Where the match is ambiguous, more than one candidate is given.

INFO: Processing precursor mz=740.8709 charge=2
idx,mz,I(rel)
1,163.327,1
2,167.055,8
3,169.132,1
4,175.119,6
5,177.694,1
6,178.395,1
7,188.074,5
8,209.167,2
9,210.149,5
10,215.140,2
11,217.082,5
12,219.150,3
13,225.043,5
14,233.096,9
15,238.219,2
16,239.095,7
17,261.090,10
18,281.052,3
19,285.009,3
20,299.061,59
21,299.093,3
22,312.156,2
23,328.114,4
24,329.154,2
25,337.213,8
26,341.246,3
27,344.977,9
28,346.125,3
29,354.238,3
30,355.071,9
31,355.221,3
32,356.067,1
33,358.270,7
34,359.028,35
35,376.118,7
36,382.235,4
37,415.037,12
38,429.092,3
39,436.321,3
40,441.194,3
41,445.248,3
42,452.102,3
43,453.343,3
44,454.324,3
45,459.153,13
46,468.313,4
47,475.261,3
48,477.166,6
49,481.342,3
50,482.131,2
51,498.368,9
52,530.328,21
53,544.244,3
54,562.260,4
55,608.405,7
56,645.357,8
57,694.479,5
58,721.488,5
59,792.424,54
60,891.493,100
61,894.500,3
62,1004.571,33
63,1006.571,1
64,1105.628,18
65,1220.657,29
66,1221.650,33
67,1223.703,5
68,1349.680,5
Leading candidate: MEDTIVFDLIER (prob. 99%)
Chemical formula: C65H105N15O22S | Cleavages seen: 9 of 11 | Organism: Candida albicans | Order not fixed by the main ion series: L9-E11
Peak labels:
- y1, 175.119
- internal TI, 215.140
- internal DT, 217.082
- a2, 233.096
- b2, 261.090
- internal EDT-H2O, 328.114
- internal EDT, 346.125
- b3, 376.118
- b4-H2O, 459.153
- b4, 477.166
- y4, 530.328
- y5, 645.357
- y6, 792.424
- y7, 891.493
- y8, 1004.571
- y9, 1105.628
- y10, 1220.657
- y11, 1349.680

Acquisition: Taxonomy: Candida albicans. The sample: strain: T0; genotype: wild type; material: cells; medium: YPD; time: exponential phase (OD 1.0-1.5). Digestion enzyme: trypsin. Run on Q Exactive.